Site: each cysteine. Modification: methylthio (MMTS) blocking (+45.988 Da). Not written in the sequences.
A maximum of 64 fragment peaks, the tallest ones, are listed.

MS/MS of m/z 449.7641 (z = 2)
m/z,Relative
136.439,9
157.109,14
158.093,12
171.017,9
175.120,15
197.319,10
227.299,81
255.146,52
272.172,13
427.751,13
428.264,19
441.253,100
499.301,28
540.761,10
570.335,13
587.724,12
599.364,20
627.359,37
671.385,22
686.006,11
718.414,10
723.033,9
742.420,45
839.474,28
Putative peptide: RATVAQPR
Est. probability: 0.99
PTMs: none
Calculated mass: 897.5144 Da
Precursor error: -0.9 ppm
Explained intensity: 66%
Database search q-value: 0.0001
Observed mass: 897.514 Da
Stretches of unproven order: none
Peaks accounted for: 157.109 = y1-H2O, 158.093 = y1-NH3, 175.120 = y1, 255.146 = y2-NH3, 272.172 = y2, 428.264 = b4, 441.253 = precursor-NH3^2, 499.301 = b5, 570.335 = y5, 599.364 = a6, 627.359 = b6, 671.385 = y6, 742.420 = y7

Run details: The sample is from Arabidopsis thaliana. Sample conditions: strain: Col-0; material: seedlings, 7-day-old; extract: streptavidin pull-down of biotinylated proteins, on-bead trypsin digest. Cleaved with trypsin. Spectra were recorded on Orbitrap Exploris 480 using HCD fragmentation.